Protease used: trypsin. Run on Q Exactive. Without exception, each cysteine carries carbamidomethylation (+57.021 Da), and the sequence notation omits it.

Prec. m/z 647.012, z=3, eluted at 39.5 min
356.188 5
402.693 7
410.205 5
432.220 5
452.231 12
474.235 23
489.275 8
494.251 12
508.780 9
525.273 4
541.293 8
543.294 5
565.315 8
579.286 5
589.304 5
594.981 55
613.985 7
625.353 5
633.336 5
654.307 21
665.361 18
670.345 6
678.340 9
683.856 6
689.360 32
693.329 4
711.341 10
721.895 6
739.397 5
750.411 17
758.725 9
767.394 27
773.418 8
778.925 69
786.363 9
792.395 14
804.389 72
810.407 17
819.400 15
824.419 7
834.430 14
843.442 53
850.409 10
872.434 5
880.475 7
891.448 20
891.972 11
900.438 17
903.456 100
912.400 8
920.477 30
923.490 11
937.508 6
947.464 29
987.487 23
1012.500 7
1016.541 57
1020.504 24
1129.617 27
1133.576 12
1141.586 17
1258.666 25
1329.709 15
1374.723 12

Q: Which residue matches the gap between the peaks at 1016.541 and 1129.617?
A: The distance between the peaks is 113.076, which fits the residue mass of leucine or isoleucine (L/I), 113.084.

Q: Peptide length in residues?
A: Peptide length = 19 residues.

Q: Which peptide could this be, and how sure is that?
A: VGPEGGLAELIVDEAEGRK
Certainty: 0.99
Could also be: none found

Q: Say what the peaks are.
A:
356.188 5 n/a
402.693 7 y(7)++
410.205 5 n/a
432.220 5 n/a
452.231 12 y(8)++
474.235 23 n/a
489.275 8 y(4)
494.251 12 n/a
508.780 9 y(9)++
525.273 4 n/a
541.293 8 n/a
543.294 5 y(5)-NH3
565.315 8 y(10)++
579.286 5 n/a
589.304 5 n/a
594.981 55 y(17)+++
613.985 7 y(18)+++
625.353 5 n/a
633.336 5 n/a
654.307 21 n/a
665.361 18 y(12)++
670.345 6 n/a
678.340 9 n/a
683.856 6 n/a
689.360 32 y(6)
693.329 4 n/a
711.341 10 n/a
721.895 6 y(13)++
739.397 5 n/a
750.411 17 y(14)++
758.725 9 n/a
767.394 27 n/a
773.418 8 n/a
778.925 69 y(15)++
786.363 9 n/a
792.395 14 b(9)-H2O
804.389 72 y(7)
810.407 17 b(9)
819.400 15 n/a
824.419 7 n/a
834.430 14 y(16)-H2O++
843.442 53 y(16)++
850.409 10 n/a
872.434 5 n/a
880.475 7 n/a
891.448 20 n/a
891.972 11 y(17)++
900.438 17 n/a
903.456 100 y(8)
912.400 8 n/a
920.477 30 y(18)++
923.490 11 b(10)
937.508 6 n/a
947.464 29 n/a
987.487 23 n/a
1012.500 7 n/a
1016.541 57 y(9)
1020.504 24 n/a
1129.617 27 y(10)
1133.576 12 n/a
1141.586 17 n/a
1258.666 25 y(11)
1329.709 15 y(12)
1374.723 12 n/a